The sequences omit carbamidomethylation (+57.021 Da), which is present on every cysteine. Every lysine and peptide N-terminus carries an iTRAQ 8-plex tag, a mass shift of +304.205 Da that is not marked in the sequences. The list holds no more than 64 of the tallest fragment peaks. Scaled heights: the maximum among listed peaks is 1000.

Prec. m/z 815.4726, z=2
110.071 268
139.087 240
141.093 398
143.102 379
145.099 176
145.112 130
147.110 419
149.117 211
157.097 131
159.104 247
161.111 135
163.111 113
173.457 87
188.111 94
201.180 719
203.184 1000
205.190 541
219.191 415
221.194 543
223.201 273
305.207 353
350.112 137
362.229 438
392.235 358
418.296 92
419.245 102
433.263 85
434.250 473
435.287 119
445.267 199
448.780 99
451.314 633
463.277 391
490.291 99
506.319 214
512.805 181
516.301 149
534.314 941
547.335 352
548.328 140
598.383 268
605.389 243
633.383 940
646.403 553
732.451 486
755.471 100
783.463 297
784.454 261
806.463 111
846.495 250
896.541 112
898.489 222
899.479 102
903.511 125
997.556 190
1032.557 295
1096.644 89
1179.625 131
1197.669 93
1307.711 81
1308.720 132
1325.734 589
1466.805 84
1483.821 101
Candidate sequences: {"GTAVVNGEFK": "very strong, 99%"}
Modifications: only the fixed ones | Chemical formula: C59[13C]14H120N18[15N]2O21 | Mass error: -2.5 ppm | Bond coverage: 9 of 9 | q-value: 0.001 | Neutral mass: 1628.931 Da | Order not shown by the fragments: none
Assigned peaks: 451.31 y1, 598.38 y2, 898.49 y5, 997.56 y6, 362.23 b1, 463.28 b2, 534.31 b3, 633.38 b4, 732.45 b5, 846.50 b6, 903.51 b7, 1032.56 b8, 1179.63 b9, 445.27 b2-18, 516.30 b3-18, 435.29 a2, 506.32 a3, 605.39 a4, 806.46 prec-18(2+)

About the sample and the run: The analysed material came from Sus scrofa domesticus. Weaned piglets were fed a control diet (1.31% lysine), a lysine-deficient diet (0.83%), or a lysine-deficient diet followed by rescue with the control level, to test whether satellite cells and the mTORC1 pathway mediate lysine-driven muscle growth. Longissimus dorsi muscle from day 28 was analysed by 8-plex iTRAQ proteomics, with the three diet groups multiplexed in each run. Experimental condition: run type: fraction series; strain: Duroc x Landrace x Large White crossbred; material: longissimus dorsi skeletal muscle; multiplexed diets: control (1.31% lysine), lysine deficiency (0.83% lysine), lysine rescue, pooled reference; fraction: 12. Digested with trypsin. Note that the data were acquired on Orbitrap Fusion with HCD fragmentation.